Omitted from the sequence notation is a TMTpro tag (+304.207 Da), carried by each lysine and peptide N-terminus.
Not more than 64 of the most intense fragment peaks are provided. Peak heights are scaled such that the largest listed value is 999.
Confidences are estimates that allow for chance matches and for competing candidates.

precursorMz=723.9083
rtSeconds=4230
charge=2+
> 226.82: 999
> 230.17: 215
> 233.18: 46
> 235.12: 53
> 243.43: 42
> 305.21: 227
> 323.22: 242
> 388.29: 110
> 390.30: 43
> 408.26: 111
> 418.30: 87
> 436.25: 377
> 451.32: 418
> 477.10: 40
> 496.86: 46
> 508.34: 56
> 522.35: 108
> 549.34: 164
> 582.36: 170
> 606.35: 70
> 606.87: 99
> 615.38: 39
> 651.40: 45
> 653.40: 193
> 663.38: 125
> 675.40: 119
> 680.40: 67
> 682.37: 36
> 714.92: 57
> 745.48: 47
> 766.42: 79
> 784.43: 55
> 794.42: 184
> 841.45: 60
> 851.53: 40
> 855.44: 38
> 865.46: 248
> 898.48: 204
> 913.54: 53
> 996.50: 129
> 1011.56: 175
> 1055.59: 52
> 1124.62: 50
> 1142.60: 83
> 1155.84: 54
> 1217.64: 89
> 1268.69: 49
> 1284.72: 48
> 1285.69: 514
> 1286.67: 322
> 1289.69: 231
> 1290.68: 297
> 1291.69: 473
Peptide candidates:
- MLGGMAMK 0.99
Mods: only the fixed ones | Chemical formula: C50[13C]14H113N11[15N]4O15S3 | Share of listed intensity explained: 37% | Bond coverage: 7 of 7 | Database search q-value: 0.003 | Peptide ends: one end was not made by the enzyme
Labelled peaks: 305.21: intact tag | 408.26: a1 | 436.25: b1 | 451.32: y1 | 549.34: b2 | 582.36: y2 | 606.35: b3 | 653.40: y3 | 663.38: b4 | 766.42: y4-H2O | 784.43: y4 | 794.42: b5 | 841.45: y5 | 865.46: b6 | 898.48: y6 | 996.50: b7 | 1011.56: y7

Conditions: The enzyme used for digestion was trypsin. What were the spectra measured on? Orbitrap Fusion Lumos.